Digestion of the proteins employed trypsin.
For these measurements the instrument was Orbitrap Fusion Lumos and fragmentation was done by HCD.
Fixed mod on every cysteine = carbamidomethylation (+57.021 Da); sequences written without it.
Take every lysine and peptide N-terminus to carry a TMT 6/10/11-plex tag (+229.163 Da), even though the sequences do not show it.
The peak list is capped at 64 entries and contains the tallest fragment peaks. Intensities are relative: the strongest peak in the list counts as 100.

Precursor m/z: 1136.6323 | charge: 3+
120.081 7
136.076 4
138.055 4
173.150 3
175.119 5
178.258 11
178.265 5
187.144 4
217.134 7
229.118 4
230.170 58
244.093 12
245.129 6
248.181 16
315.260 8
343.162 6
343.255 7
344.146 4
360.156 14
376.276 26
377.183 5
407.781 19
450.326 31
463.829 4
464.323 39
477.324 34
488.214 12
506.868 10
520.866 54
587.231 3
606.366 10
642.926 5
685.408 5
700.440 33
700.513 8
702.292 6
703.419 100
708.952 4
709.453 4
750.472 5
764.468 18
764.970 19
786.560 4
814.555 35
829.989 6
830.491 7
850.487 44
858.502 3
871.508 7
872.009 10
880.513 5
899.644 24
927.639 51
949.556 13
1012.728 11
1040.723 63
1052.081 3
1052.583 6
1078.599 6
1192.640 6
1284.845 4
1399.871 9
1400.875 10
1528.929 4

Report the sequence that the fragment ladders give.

The precursor at m/z 1136.6323, charge 3+, has a neutral mass of 3406.875 Da.

Beginning at water plus a proton (19.018), read the y ions from the C-terminus:
y1 376.276: +357.258 = K(+229.16)
y2 477.324: +101.048 = T
y3 606.366: +129.042 = E
y4 703.419: +97.053 = P
y5 850.487: +147.068 = F
y6 949.556: +99.069 = V
y7 1078.599: +129.043 = E
y8 1192.640: +114.041 = N
From the last y ion to the intact peptide (MH+): 2215.24 = an unassigned stretch

Stepping through the b ions from the N-terminus, beginning from a proton (1.007):
b1 343.255: +342.248 = L/I with the terminal +229.16
b2 700.513: +357.258 = K(+229.16)
b3 814.555: +114.042 = N
b4 927.639: +113.084 = L/I
b5 1040.723: +113.084 = L/I
b7 1284.845: +244.122 = a gap consistent with F + P, or L/I + M
b8 1399.871: +115.026 = D

Across the two ladders, b 1399.871 to the complement of y 1192.640: 816.38 = an unassigned stretch

Partial sequence: LKNLL(244.122 Da)D(816.38 Da)NEVFPETK. Mass does not tell L from I, so L stands for either.

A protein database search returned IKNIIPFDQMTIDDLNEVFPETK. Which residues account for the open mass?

PF weighs 244.121, for the gap of 244.122.
QMTIDDL weighs 816.369, for the gap of 816.38.
The whole peptide comes to 3406.867 Da, against 3406.875 measured.

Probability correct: 99%
Interpreted peaks: 703.42 -> y4; 1040.72 -> b5; 230.17 -> intact tag; 520.87 -> b5^2+; 927.64 -> b4; 850.49 -> y5; 464.32 -> b4^2+; 814.56 -> b3; 477.32 -> y2; 700.44 -> b8^2+; 376.28 -> y1; 899.64 -> a4; 764.97 -> b9^2+ iso1; 407.78 -> b3^2+; 764.47 -> b9^2+; 360.16 -> internal PFD; 949.56 -> y6; 244.09 -> internal DQ; 488.21 -> internal PFDQ; 1012.73 -> a5; 1400.88 -> b8 iso1; 606.37 -> y3; 872.01 -> b11-18^2+ iso1; 1399.87 -> b8; 700.51 -> b2; 315.26 -> a1; 217.13 -> internal PF-28; 830.49 -> b10^2+ iso1; 871.51 -> b11-18^2+; 343.26 -> b1; 120.08 -> imm. F; 1192.64 -> y8; 1078.60 -> y7; 1052.58 -> b14^2+ iso1; 829.99 -> b10^2+; 343.16 -> internal DLN; 245.13 -> internal PF; 880.51 -> b11^2+; 685.41 -> y4-18; 642.93 -> b7^2+; 229.12 -> internal ID; 344.15 -> internal IDD; 786.56 -> a3; 1284.85 -> b7; 1052.08 -> b14^2+